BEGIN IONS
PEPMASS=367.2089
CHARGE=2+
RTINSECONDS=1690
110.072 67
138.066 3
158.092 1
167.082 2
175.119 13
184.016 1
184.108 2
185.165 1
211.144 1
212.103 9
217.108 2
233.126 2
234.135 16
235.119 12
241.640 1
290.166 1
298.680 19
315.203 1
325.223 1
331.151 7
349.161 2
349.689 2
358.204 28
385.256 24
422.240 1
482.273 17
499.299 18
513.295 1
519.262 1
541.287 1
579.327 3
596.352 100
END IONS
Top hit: HPNPLR
ID confidence: 0.90
Formula: C32H52N12O8 | Error: +0.2 ppm | Matched intensity: 91% | Bond coverage: 4 of 5 | Neutral mass: 732.403 Da | Order not shown by the fragments: P4-L5
Assignments: y1 = 175.119, y3 = 385.256, y4 = 499.299, y5 = 596.352, y5^2 = 298.680, b2 = 235.119, b3 = 349.161, y1-NH3 = 158.092, y4-NH3 = 482.273, y4-NH3^2 = 241.640, y5-NH3 = 579.327, y5-NH3^2 = 290.166, b2-H2O = 217.108, b3-H2O = 331.151, b5-H2O = 541.287, precursor-H2O^2 = 358.204, internal-PN-CO = 184.108, internal-PL = 211.144, internal-PN = 212.103, internal-PNPL = 422.240, imm(H) = 110.072

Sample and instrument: Species of origin: Homo sapiens. The experiment used HCD for fragmentation.